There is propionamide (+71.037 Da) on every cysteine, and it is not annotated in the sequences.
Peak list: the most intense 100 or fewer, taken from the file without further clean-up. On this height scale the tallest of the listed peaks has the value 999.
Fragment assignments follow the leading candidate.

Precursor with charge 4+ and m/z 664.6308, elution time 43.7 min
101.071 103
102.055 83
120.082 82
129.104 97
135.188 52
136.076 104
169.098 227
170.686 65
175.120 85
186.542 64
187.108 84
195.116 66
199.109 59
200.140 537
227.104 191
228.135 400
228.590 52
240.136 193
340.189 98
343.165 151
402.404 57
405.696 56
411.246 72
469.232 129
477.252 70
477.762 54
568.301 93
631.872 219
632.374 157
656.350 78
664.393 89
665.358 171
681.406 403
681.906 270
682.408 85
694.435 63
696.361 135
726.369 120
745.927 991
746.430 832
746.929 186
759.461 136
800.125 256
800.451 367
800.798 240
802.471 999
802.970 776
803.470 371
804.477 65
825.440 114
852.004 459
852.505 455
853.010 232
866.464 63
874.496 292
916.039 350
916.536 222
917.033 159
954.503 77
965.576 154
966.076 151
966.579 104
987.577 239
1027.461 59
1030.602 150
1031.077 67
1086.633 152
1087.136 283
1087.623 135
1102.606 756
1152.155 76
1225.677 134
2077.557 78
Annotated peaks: [(175.120, "y1"), (411.246, "y3"), (694.435, "y6"), (631.872, "y11 2+"), (681.406, "y12 2+"), (745.927, "y13 2+"), (802.471, "y14 2+"), (852.004, "y15 2+"), (916.039, "y16 2+"), (965.576, "y17 2+"), (1086.633, "y19 2+"), (800.125, "y21 3+"), (187.108, "b2"), (726.369, "b7"), (825.440, "b8"), (169.098, "b2-H2O"), (240.136, "b3-H2O"), (199.109, "internal-PE-CO"), (227.104, "internal-PE"), (340.189, "internal-PEL"), (469.232, "internal-PELE"), (568.301, "internal-PELEV"), (696.361, "internal-PELEVQ"), (101.071, "immonium Q"), (102.055, "immonium E"), (632.374, "y11 2+ 13C"), (681.906, "y12 2+ 13C"), (682.408, "y12 2+ 13C2"), (746.430, "y13 2+ 13C"), (746.929, "y13 2+ 13C2"), (802.970, "y14 2+ 13C"), (803.470, "y14 2+ 13C2"), (852.505, "y15 2+ 13C"), (853.010, "y15 2+ 13C2"), (916.536, "y16 2+ 13C"), (917.033, "y16 2+ 13C2"), (966.076, "y17 2+ 13C"), (966.579, "y17 2+ 13C2"), (1087.136, "y19 2+ 13C")]
Best hit: VSAPELEVQVLEVSRPVEGIIVHR (almost certain)
Molecular formula: C118H199N33O36 | Mass error: +7.0 ppm | Share of listed intensity explained: 66% | Backbone bonds with an ion: 13 of 23 | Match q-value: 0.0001 | Measured neutral mass: 2654.494 Da | Stretches of unproven order: V1-S2, P4-E5, L6-E7, S14-E18, G19-I21, V22-H23
Likely also present: NLDLDSIIAEVK, charge 2, m/z 665.37; its peaks: b2 228.135, b3 343.165, y7 759.461, y8 874.496, y9 987.577, y10 1102.606

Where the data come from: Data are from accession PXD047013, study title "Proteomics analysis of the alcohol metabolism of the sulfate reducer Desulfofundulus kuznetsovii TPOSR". Sampled organism(s): Desulfofundulus sp. TPOSR. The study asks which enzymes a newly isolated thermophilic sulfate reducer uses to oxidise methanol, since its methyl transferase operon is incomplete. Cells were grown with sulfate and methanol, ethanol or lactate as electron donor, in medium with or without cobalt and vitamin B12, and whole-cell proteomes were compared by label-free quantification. Conditions of this sample: strain: TPOSR (DSM 110707); genome: GCF_011393055.1; material: cells; treatment: lactate (20 mM) as electron donor; time: mid-exponential phase. Digestion protease: trypsin. Precursors were fragmented using HCD; instrument: Orbitrap Exploris 480.